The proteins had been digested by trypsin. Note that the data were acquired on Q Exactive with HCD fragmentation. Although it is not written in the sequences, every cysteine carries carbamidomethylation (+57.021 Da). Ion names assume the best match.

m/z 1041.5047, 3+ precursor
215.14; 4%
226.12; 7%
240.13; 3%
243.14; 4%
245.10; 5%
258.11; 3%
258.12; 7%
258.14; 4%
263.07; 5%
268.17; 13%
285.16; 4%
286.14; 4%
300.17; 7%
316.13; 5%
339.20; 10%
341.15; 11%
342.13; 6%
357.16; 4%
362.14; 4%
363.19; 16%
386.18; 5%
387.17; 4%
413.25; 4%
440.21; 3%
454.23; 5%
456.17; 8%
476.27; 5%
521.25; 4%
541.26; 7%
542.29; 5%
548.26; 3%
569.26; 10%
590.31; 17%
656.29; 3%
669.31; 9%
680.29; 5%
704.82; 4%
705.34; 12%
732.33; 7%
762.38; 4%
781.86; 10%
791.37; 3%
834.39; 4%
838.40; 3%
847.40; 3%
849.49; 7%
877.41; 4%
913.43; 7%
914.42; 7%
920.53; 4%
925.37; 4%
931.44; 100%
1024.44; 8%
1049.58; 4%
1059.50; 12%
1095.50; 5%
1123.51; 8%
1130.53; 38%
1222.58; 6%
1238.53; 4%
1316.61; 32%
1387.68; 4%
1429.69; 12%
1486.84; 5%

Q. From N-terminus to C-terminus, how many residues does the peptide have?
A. 28 residues.

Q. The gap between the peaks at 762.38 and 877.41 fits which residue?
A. With a residue mass of 115.03, aspartate (D) matches the gap of 115.03.

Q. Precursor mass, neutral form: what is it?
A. Neutral mass = 3 × (m/z − 1.00728) = 3121.492 Da.

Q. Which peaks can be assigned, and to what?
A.
ion	m/z
y3	363.19
y4	476.27
y5	590.31
y6	705.34
y7	834.39
y8	931.44
y9	1059.50
y10	1130.53
y11	1316.61
y12	1429.69
b3	285.16
b4	413.25
b5	542.29
b7	762.38
b8	877.41
b9	1024.44
b10	1123.51
b11	1222.58
b12 2+	669.31
b13 2+	704.82
b16 2+	847.40
y2-H2O	258.14
y8-H2O	913.43
y9-H2O 2+	521.25
b15-H2O 2+	781.86
b16-H2O 2+	838.40
int TL	215.14
int QP	226.12
int NK	243.14
int DAA	258.11
int WA	258.12
int DM(ox)	263.07
int VDA	286.14
int LW	300.17
int PED	342.13
int DM(ox)V	362.14
int WAQ	386.18
int PEDN	456.17
int PEDNL	569.26
int PEDNLS	656.29

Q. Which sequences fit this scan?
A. VANKEGYDM(ox)VVDAATLLWAQPEDNLSEK
Confidence: high
Alternatives: none

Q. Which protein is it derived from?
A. Chaperone protein skp (VSAL_I2418, B6EK48), residues 138 to 165.

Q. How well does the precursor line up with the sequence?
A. By calculation the m/z is 1041.5044, which means an error of +0.3 ppm.

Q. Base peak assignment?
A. The ion y8 accounts for m/z 931.44: the last 8 residues (PEDNLSEK), charge 1+.